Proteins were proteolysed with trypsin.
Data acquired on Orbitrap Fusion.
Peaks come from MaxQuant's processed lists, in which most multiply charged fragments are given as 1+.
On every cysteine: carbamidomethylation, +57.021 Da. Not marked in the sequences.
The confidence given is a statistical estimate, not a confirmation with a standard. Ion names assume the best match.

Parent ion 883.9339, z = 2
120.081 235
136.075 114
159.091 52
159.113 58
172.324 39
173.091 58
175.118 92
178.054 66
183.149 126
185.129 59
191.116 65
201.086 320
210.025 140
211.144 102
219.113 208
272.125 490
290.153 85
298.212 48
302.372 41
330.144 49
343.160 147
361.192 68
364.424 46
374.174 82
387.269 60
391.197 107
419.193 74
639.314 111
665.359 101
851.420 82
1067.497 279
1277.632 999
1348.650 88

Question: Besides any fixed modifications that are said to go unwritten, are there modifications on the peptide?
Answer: Modifications to report: none.

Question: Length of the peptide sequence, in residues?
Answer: Residue count: 16.

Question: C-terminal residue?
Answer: Arginine (R).

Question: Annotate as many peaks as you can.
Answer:
175.118 y1
387.269 y3
665.359 y5
851.420 y7
1067.497 y9
1277.632 y11
639.314 y11²⁺
1348.650 y12
201.086 b2
272.125 b3
419.193 b4
173.091 a2
391.197 a4
183.149 internal PI-CO
191.116 internal AF-CO
211.144 internal PI
219.113 internal AF
120.081 F immonium
136.075 Y immonium

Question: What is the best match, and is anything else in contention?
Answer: AEAFAPITDADYDVIR
Assignment confidence: high

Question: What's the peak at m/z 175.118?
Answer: The signal at m/z 175.118 is annotated y1: the last residue (R), charge 1+.

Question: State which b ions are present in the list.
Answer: b2, b3 and b4.

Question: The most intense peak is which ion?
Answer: m/z 1277.632 is assigned as y11, that is, the last 11 residues (PITDADYDVIR), charge 1+.

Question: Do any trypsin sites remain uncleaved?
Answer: Zero.